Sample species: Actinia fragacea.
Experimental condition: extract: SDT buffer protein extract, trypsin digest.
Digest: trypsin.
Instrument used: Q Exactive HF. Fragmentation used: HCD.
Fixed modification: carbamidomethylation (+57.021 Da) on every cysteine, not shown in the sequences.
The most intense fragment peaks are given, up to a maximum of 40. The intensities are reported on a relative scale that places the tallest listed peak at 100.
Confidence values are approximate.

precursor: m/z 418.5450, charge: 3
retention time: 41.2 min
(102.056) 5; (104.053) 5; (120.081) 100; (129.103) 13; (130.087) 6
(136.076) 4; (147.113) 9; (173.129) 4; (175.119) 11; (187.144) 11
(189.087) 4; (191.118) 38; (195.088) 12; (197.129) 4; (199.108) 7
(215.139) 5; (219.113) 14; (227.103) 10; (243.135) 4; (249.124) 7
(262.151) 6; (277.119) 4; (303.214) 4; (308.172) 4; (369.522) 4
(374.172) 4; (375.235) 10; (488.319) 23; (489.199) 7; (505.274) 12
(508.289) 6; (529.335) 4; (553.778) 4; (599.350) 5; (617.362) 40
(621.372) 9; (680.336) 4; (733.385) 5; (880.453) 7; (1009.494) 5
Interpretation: FPEFDLSDRK
Confidence in the match: secure
Lower-ranked matches: -
Mass error: +3.5 ppm; Explained intensity: 42%; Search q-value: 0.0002; Order not shown by the fragments: D5-L6, S7-D8
Marked peaks: imm. E (102.056); imm. F (120.081); y1-H2O (129.103); y1-NH3 (130.087); y1 (147.113); y2 (303.214); y9+++ (369.522); b3 (374.172); internal PEFD (489.199); y4 (505.274); y9++ (553.778); y6 (733.385); y7 (880.453); y8 (1009.494)